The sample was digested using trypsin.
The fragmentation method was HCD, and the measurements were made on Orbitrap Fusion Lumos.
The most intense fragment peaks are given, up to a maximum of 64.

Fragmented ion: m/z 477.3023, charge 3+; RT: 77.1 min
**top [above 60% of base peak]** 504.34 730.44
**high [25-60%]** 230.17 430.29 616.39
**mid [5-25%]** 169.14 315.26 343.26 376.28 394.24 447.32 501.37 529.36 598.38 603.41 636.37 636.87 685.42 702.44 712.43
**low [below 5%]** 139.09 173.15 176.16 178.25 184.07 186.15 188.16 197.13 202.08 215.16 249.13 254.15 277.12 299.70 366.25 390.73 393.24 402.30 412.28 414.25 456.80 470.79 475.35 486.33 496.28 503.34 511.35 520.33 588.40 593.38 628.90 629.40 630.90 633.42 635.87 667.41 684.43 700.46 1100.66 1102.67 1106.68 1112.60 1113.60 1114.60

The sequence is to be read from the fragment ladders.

The precursor at m/z 477.3023, charge 3+, has a neutral mass of 1428.885 Da.

In the y series, reading runs from the C-terminus and begins at water plus a proton (19.018):
y1 376.28: +357.26 = K(+229.16)
y2 447.32: +71.04 = A
y3 504.34: +57.02 = G
y4 603.41: +99.07 = V
y5 700.46: +97.05 = P
The whole peptide (MH+) lies 729.43 above the last y ion, matching a gap, not read here

Reading the b ions from the N-terminus, with a proton (1.007) as the start:
b1 343.26: +342.25 = L/I with the terminal +229.16
b2 430.29: +87.03 = S
b3 529.36: +99.07 = V
b4 616.39: +87.03 = S
b5 730.44: +114.05 = N

This spectrum was matched to [TMT6plex]-ISVSNPVGAK[TMT6plex], which has a computed mass of 1428.871 Da. The masses do not tell L from I, so that choice is not read from the ladders.

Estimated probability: 99%
Interpreted peaks:
int. PV-CO 169.14
int. SN-H2O 184.07
int. PV 197.13
int. SN 202.08
tag ion 230.17
int. PVG 254.15
a1 315.26
b1 343.26
y1 376.28
a2 402.30
b2-H2O 412.28
b2 430.29
y2 447.32
y3-H2O 486.33
a3 501.37
y3 504.34
b3-H2O 511.35
b3 529.36
a4 588.40
b4-H2O 598.38
y4 603.41
b4 616.39
y5 700.46
a5 702.44
b5-H2O 712.43
b5 730.44